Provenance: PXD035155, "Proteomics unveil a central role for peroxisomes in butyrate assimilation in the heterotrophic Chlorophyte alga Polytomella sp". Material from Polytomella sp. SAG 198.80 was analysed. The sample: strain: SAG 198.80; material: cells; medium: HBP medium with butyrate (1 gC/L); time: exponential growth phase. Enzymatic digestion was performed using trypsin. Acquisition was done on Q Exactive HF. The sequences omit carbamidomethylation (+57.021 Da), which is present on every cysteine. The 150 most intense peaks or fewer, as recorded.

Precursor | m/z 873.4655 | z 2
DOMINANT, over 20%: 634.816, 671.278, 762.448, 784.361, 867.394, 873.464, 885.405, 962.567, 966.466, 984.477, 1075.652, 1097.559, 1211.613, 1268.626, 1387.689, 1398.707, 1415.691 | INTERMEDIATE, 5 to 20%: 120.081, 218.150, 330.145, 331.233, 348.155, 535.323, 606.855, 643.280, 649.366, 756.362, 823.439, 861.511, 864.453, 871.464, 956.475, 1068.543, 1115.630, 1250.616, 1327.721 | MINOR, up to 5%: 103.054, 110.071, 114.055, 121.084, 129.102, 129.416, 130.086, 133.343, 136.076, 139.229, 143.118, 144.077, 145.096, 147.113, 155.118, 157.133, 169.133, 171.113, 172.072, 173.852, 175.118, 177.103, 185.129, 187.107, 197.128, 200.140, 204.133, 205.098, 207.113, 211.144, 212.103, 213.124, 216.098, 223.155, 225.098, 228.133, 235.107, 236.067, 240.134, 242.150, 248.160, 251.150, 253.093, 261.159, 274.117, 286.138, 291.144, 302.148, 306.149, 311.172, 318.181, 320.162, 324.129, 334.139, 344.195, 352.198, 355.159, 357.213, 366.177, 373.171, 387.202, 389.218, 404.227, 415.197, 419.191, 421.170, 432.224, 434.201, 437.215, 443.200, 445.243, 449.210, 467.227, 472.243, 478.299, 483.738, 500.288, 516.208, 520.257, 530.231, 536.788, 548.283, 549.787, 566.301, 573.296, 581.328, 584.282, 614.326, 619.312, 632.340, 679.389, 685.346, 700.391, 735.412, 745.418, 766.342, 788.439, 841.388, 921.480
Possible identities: {"(+42.01)-ASFADHLTVLNGFLAK": 0.99}
Calculated mass: 1744.9148 Da; Share of listed intensity explained: 86%; Backbone bonds with an ion: 14 of 15; Source protein: Peroxisomal biogenesis factor 11 (PPAR00522_LOCUS13020, A0A7S0YFR0); Position in protein: 2-17; Measured neutral mass: 1744.916 Da
Matched peaks: 110.071 = imm H | 114.055 = b1+ | 120.081 = imm F | 121.084 = imm F iso1 | 129.102 = y1-H2O+ | 130.086 = y1-NH3+ | 144.077 = internal-NG-CO | 147.113 = y1+ | 157.133 = internal-LA-CO | 172.072 = internal-NG | 177.103 = internal-GF-CO | 185.129 = internal-LA | 200.140 = y2-H2O+ | 205.098 = internal-GF | 207.113 = internal-SF-CO | 218.150 = y2+ | 223.155 = internal-HL-CO | 225.098 = internal-DH-CO | 228.133 = internal-LN | 235.107 = internal-SF | 251.150 = internal-HL | 253.093 = internal-DH | 261.159 = internal-FL | 318.181 = internal-GFL | 320.162 = a3+ | 324.129 = internal-ADH | 330.145 = b3-H2O+ | 331.233 = y3+ | 334.139 = internal-FAD | 348.155 = b3+ | 352.198 = internal-HLT | 366.177 = internal-DHL | 389.218 = internal-GFLA | 419.191 = b4+ | 421.170 = internal-SFAD | 432.224 = internal-LNGF | 434.201 = b8-H2O++ | 437.215 = internal-ADHL | 467.227 = internal-DHLT | 478.299 = y4+ | 483.738 = b9-H2O++ | 516.208 = b5-H2O+ | 535.323 = y5+ | 606.855 = y11++ | 632.340 = y6-NH3+ | 634.816 = b12++ | 643.280 = a6+ | 649.366 = y6+ | 671.278 = b6+ | 745.418 = y7-NH3+ | 756.362 = a7+ | 762.448 = y7+ | 784.361 = b7+ | 861.511 = y8+ | 864.453 = parent-H2O++ | 867.394 = b8-H2O+ | 873.464 = parent++ | 885.405 = b8+ | 962.567 = y9+ | 966.466 = b9-H2O+ | 984.477 = b9+ | 1075.652 = y10+ | 1097.559 = b10+ | 1211.613 = b11+ | 1250.616 = b12-H2O+ | 1268.626 = b12+ | 1387.689 = a13+ | 1415.691 = b13+